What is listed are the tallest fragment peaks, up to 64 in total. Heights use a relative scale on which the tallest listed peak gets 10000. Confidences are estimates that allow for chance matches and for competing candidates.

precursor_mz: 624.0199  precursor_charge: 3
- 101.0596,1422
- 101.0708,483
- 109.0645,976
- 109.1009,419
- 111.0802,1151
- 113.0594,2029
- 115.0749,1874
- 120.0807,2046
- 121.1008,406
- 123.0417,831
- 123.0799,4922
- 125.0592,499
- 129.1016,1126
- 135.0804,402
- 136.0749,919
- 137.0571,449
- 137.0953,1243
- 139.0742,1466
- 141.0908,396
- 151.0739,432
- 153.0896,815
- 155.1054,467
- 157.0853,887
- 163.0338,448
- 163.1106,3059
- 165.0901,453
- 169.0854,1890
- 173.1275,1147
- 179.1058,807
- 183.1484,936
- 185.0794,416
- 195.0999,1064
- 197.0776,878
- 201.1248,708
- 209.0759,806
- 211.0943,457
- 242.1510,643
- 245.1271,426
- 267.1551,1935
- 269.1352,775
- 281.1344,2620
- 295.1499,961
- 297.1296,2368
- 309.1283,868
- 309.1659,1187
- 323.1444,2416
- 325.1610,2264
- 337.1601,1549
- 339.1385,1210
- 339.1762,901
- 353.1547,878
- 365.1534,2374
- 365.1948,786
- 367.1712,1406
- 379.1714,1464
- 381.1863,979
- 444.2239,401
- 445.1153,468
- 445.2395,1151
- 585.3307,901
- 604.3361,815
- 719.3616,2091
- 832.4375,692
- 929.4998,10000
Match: LAGVPFLGSVPLDSQLTR [fairly confident, 90%]
PTMs: none
Molecular formula: C85H140N22O25
Precursor mass error: +1.0 ppm
Share of listed intensity explained: 21%
Backbone bonds with an ion: 6 of 17
Protein: Cytosolic Fe-S cluster assembly factor NUBP2 (Nubp2, Q9R061)
Location: 221-238
Taxon: Mus musculus
Measured neutral mass: 1869.038 Da
What each peak is:
y(5)	604.3361
y(6)	719.3616
y(7)	832.4375
y(8)	929.4998
b(3)	242.1510
b(6)	585.3307
immonium Q	101.0708
immonium F	120.0807

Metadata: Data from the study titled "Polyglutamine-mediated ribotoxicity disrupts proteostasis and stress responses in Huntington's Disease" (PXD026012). The study covers Homo sapiens and Mus musculus. The sample: method: HCD, Orbitrap MS/MS peak list (MaxQuant). The digestion used trypsin. Note that fragments of known charge are reported as if singly charged.